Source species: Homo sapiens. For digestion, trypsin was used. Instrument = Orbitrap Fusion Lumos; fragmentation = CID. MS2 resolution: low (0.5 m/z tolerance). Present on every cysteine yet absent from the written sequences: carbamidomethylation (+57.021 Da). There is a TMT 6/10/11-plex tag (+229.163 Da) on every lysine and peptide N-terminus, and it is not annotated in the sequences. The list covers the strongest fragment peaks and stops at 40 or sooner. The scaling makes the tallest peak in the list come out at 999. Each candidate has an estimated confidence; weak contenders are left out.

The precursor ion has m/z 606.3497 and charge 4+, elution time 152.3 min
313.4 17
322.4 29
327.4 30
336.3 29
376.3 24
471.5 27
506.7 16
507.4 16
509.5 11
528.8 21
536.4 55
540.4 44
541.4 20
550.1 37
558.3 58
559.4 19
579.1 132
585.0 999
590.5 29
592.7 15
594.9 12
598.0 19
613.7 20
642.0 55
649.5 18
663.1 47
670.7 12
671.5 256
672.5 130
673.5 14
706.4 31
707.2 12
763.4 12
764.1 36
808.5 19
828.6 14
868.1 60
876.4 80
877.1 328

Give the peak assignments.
{"376.3": "y1 +K", "613.7": "y9++", "663.1": "y10++ +V", "876.4": "y14++", "585.0": "y14+++", "671.5": "b4", "540.4": "b3-H2O", "590.5": "b9-H2O++", "579.1": "y14-H2O+++ or y14-NH3+++", "541.4": "b3-H2O M+1", "672.5": "b4 M+1"}

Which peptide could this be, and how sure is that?
IQSIPENSVNVAIDHLSK
Assignment confidence: secure, 99%
Other contenders: none found

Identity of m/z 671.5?
That peak, m/z 671.5, is b4: the first 4 residues (IQSI), charge 1+.